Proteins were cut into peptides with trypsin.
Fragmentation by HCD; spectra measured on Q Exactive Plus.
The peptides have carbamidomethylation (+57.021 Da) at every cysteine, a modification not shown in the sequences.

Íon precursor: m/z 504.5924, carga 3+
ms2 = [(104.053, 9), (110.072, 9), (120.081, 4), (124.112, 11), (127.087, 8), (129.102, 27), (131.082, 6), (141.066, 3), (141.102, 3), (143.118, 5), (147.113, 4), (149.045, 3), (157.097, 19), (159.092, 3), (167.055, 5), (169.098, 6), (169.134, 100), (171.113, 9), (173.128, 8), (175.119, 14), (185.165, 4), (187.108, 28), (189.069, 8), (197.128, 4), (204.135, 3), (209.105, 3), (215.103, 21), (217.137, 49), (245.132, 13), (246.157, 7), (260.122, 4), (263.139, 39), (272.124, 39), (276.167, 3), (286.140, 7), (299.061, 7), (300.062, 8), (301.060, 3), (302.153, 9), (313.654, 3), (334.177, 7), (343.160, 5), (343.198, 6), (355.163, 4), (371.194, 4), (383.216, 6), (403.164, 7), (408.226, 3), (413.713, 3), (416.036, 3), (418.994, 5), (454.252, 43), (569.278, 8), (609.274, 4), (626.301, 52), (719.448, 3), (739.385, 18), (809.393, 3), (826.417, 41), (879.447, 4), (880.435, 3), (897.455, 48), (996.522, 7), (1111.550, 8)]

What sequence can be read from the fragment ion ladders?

At charge 3+, a precursor m/z of 504.5924 gives a neutral mass of 1510.755 Da.

We read the y series from the C-terminus, starting from water plus a proton (19.018):
y1 175.119: +156.101 = R
y2 246.157: +71.038 = A
y3 383.216: +137.059 = H
y4 454.252: +71.036 = A
y5 569.278: +115.026 = D
y6 626.301: +57.023 = G
y7 739.385: +113.084 = L/I
y8 826.417: +87.032 = S
y9 897.455: +71.038 = A
y10 996.522: +99.067 = V
y11 1111.550: +115.028 = D
Last y ion to whole peptide (MH+): 400.21 = a gap that this step does not resolve

b ions in order from the N-terminus, measured from a proton (1.007):
b2 245.132: +244.125 = a gap that could be F + P, or L/I + M
b3 302.153: +57.021 = G

Joining the ladders at b 302.153 and y 1111.550: 99.07 = V

From these steps alone: (244.125 Da)GVDVASLGDAHAR. Any L could be I.

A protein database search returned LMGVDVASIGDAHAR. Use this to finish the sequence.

The gap of 244.125 is LM, calculated 244.125.
The whole peptide comes to 1510.756 Da, against 1510.755 measured.

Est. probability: 99%
Ion assignments:
- 626.301: y6
- 217.137: a2
- 897.455: y9
- 454.252: y4
- 826.417: y8
- 272.124: internal GVD
- 187.108: internal VD-CO
- 129.102: internal GV-CO
- 215.103: internal VD
- 157.097: internal GV
- 739.385: y7
- 175.119: y1
- 245.132: b2
- 110.072: immonium H
- 171.113: internal VA
- 104.053: immonium M
- 302.153: b3
- 189.069: internal MG
- 569.278: y5
- 1111.550: y11
- 403.164: internal MGVD
- 286.140: internal DVA
- 246.157: y2
- 996.522: y10
- 383.216: y3
- 143.118: internal VA-CO
- 371.194: internal GVDV
- 879.447: y9-H2O
- 609.274: y6-NH3
- 413.713: y8(2+)
- 209.105: internal AH
- 880.435: y9-NH3
- 809.393: y8-NH3
- 313.654: y6(2+)